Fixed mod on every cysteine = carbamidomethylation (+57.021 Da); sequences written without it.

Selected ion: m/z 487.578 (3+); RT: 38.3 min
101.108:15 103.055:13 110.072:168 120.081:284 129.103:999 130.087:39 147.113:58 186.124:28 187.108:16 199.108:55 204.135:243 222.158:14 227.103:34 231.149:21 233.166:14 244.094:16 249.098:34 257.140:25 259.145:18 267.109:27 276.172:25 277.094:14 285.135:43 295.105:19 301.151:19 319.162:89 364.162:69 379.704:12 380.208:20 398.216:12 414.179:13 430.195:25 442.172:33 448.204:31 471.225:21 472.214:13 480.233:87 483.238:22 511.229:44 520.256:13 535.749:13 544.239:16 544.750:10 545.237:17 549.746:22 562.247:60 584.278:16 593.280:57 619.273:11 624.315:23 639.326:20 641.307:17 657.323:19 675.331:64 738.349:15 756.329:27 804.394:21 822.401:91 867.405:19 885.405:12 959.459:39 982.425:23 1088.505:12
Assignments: 147.113 -> y1, 204.135 -> y2, 319.162 -> y3, 448.204 -> y4, 562.247 -> y5, 675.331 -> y6, 822.401 -> y7, 959.459 -> y8, 480.233 -> y8^2, 1088.505 -> y9, 544.750 -> y9^2, 593.280 -> y10^2, 657.323 -> y11^2, 276.172 -> b2, 639.326 -> b5, 129.103 -> y1-18, 130.087 -> y1-17, 186.124 -> y2-18, 187.108 -> y2-17, 301.151 -> y3-18, 430.195 -> y4-18, 544.239 -> y5-18, 804.394 -> y7-18, 471.225 -> y8-18^2, 535.749 -> y9-18^2, 584.278 -> y10-18^2, 259.145 -> b2-17, 199.108 -> internal PE-28, 227.103 -> internal PE, 244.094 -> internal NE, 249.098 -> internal EH-18, 257.140 -> internal HF-28, 267.109 -> internal EH, 285.135 -> internal HF, 364.162 -> internal PEH, 398.216 -> internal HFL, 414.179 -> internal EHF, 511.229 -> internal PEHF, 624.315 -> internal PEHFL, 101.108 -> imm(K), 110.072 -> imm(H), 120.081 -> imm(F)
Best match: FKPEHFLNEN[+0.9840]GK [confident, 99%]
Molecular formula: C67H97N17O20 | Calculated monoisotopic mass: 1459.7096 Da | From protein: Cytochrome P450 2E1 (CYP2E1, P05181) | Position in protein: 409-420 | Taxon: Homo sapiens | Measured neutral mass: 1459.712 Da

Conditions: The origin of the sample is Homo sapiens. Sample details: material: liver tissue; method: LC-MS/MS, Q Exactive HF. The protein sample was treated with trypsin for digestion. Dissociation method: HCD.